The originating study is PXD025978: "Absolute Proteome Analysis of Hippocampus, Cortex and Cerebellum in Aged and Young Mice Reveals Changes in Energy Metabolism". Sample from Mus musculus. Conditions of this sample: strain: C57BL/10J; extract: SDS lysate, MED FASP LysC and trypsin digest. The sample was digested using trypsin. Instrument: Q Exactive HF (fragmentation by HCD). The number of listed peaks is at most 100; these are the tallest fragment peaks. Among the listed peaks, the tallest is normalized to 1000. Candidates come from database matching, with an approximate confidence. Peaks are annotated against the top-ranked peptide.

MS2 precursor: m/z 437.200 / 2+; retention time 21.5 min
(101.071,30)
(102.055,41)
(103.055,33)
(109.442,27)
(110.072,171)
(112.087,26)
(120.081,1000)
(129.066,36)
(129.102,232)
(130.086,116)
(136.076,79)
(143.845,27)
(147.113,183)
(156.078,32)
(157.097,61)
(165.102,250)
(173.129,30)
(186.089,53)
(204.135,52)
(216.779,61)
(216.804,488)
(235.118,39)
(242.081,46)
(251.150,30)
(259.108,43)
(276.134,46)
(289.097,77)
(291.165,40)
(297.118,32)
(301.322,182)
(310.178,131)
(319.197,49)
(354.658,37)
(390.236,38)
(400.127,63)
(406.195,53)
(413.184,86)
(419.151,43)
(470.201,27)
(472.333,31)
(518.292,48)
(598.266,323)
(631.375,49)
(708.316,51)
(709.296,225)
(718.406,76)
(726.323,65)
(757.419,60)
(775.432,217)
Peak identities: 147.113 y1 +K | 310.178 y2 +Y | 413.184 y3 +C | 598.266 y5 +GQ | 726.323 y6 +Q | 276.134 b2 +FQ | 129.102 y1-H2O | 130.086 y1-NH3 | 709.296 y6-NH3 | 259.108 b2-NH3 | 186.089 int QG | 289.097 int GQC | 101.071 immonium Q | 120.081 immonium F | 136.076 immonium Y
Assignment: FQGQCYK (secure)
PTMs: none
Molecular formula: C39H56N10O11S
Intensity explained: 51%
Cleavages seen: 5 of 6
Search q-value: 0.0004
Stretches of unproven order: G3-Q4
Another precursor seems to contribute: VGSLQATAK (2+, m/z 437.75): 157.097 b2 | 319.197 y3 | 390.236 y4 | 518.292 y5 | 631.375 y6 | 718.406 y7 | 775.432 y8